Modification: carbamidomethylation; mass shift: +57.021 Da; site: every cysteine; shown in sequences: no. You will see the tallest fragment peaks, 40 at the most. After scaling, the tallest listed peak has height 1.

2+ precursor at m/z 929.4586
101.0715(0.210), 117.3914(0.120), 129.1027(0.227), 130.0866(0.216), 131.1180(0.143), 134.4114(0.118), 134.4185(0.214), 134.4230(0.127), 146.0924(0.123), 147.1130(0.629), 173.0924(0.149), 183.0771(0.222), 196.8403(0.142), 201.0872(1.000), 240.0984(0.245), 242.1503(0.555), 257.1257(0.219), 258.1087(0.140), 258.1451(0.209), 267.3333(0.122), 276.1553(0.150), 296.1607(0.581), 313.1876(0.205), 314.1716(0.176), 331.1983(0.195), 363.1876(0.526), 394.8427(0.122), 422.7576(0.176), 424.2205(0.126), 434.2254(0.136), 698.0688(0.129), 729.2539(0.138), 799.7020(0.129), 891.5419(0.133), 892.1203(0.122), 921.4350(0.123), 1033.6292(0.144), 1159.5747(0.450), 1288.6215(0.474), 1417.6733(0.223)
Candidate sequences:
1) EALQQEGGQQRQAASEK 0.99
PTMs: none
Formula: C74H124N26O30
Theoretical neutral mass: 1856.8977 Da
Precursor mass error: +2.7 ppm
Explained intensity: 71%
Cleavages seen: 8 of 16
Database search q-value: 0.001
Organism: Mus musculus
Annotation:
101.0715(0.210) immonium Q, 117.3914(0.120) none, 129.1027(0.227) y1-H2O, 130.0866(0.216) y1-NH3, 131.1180(0.143) none, 134.4114(0.118) none, 134.4185(0.214) none, 134.4230(0.127) none, 146.0924(0.123) none, 147.1130(0.629) y1, 173.0924(0.149) a2, 183.0771(0.222) b2-H2O, 196.8403(0.142) none, 201.0872(1.000) b2, 240.0984(0.245) internal-QE-H2O, 242.1503(0.555) internal-LQ, 257.1257(0.219) internal-QQ, 258.1087(0.140) internal-QE, 258.1451(0.209) y2-H2O, 267.3333(0.122) none, 276.1553(0.150) y2, 296.1607(0.581) b3-H2O, 313.1876(0.205) internal-ALQ, 314.1716(0.176) b3, 331.1983(0.195) none, 363.1876(0.526) y3, 394.8427(0.122) none, 422.7576(0.176) none, 424.2205(0.126) b4-H2O, 434.2254(0.136) y4, 698.0688(0.129) none, 729.2539(0.138) none, 799.7020(0.129) none, 891.5419(0.133) none, 892.1203(0.122) none, 921.4350(0.123) none, 1033.6292(0.144) none, 1159.5747(0.450) y11, 1288.6215(0.474) y12, 1417.6733(0.223) none

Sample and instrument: The sample derives from Mus musculus. Sample conditions: fraction: SAX fraction pH 11. Cleaved with trypsin. Fragmentation was done with HCD.